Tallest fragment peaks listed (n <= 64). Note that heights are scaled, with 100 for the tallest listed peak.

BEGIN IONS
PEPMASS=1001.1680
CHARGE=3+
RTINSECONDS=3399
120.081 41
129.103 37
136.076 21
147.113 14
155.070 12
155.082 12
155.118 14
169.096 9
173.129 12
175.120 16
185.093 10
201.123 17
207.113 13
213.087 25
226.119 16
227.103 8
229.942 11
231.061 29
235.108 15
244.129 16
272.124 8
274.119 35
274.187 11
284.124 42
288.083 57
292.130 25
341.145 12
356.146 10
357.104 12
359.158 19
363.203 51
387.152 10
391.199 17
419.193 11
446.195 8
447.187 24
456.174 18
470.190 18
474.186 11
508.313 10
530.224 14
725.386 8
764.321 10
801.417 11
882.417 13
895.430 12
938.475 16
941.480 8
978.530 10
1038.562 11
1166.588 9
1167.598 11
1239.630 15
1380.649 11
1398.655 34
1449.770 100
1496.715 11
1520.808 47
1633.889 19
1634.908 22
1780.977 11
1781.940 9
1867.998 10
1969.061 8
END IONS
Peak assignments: 175.120 = y1+ | 274.187 = y2+ | 978.530 = y7+ | 1239.630 = y10+ | 1449.770 = y12+ | 725.386 = y12++ | 1520.808 = y13+ | 1633.889 = y14+ | 1780.977 = y15+ | 1867.998 = y16+ | 1969.061 = y17+ | 231.061 = b2+ | 288.083 = b3+ | 387.152 = b4+ | 474.186 = b5+ | 456.174 = b5-H2O+ | 359.158 = a4+ | 226.119 = int GVS-H2O | 244.129 = int GVS | 272.124 = int DGV | 284.124 = int PGE | 391.199 = int LYN | 447.187 = int PGEY | 120.081 = F immonium | 136.076 = Y immonium
Shortlist:
1. DDGVSIPGEYTSFLAPISSSK[Carbamidomethyl]LYNEVR, 0.55
2. DDGVSIPGEYTSFLAPISSSKLYNE[Carbamidomethyl]VR, 0.15
Measured neutral mass: 3000.482 Da

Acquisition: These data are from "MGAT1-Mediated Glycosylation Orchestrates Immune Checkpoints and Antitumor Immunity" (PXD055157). Sample source (organism): Homo sapiens. The sample: strain: MDA-MB-468; material: cell lysate; extract: anti-Flag immunopurification, on-bead digest. Proteins were proteolysed with trypsin. The peptide ions were fragmented by HCD; the mass spectrometer was Q Exactive Plus.